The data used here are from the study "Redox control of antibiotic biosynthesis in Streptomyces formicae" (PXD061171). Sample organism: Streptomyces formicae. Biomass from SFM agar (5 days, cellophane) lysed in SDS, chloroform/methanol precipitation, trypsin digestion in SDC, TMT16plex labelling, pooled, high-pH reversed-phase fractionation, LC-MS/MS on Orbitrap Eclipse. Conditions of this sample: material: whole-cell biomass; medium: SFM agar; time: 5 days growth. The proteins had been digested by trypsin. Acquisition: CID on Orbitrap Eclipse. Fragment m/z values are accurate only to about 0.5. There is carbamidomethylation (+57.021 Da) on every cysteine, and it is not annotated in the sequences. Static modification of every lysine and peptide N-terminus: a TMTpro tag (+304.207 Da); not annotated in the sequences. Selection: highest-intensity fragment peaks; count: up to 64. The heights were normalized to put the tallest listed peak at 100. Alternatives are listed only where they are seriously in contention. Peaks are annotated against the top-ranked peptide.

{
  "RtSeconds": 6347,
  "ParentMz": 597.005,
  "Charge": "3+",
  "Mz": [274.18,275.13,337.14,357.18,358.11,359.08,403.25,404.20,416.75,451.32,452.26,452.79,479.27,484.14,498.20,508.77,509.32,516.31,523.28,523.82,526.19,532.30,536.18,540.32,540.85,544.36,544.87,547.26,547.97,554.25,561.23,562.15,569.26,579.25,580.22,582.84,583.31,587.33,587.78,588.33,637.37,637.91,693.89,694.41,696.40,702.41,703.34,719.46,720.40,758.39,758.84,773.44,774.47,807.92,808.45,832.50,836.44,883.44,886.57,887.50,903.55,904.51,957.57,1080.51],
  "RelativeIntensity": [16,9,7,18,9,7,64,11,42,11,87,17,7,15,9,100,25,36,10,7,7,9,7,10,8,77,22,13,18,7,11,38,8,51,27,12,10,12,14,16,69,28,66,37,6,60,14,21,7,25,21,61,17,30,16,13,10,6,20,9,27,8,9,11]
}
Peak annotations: 274.18 is y_2 +VR, 403.25 is y_3 +E, 516.31 is y_4 +L, 587.33 is y_5 +A, 702.41 is y_6 +D, 773.44 is y_7 +A, 886.57 is y_8 +I, 957.57 is y_9 +A, 479.27 is y_9^2+, 719.46 is b_4, 832.50 is b_5 +L, 416.75 is b_5^2+, 903.55 is b_6 +A, 452.26 is b_6^2+, 508.77 is b_7^2+ +I, 544.36 is b_8^2+ +A, 637.37 is b_10^2+ +DA, 693.89 is b_11^2+ +L, 758.39 is b_12^2+ +E, 807.92 is b_13^2+ +V, 588.33 is b_3-H2O, 404.20 is y_3 13C, 703.34 is y_6 13C, 720.40 is b_4 13C, 774.47 is y_7 13C, 887.50 is y_8 13C, 904.51 is b_6 13C
Call: DDALLAIADALEVR (almost certain, 99%)
Modifications: only the fixed ones; Calculated mass: 1787.9954 Da; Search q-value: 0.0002; Neutral mass: 1787.993 Da; Residues the ladder does not order: D1-L4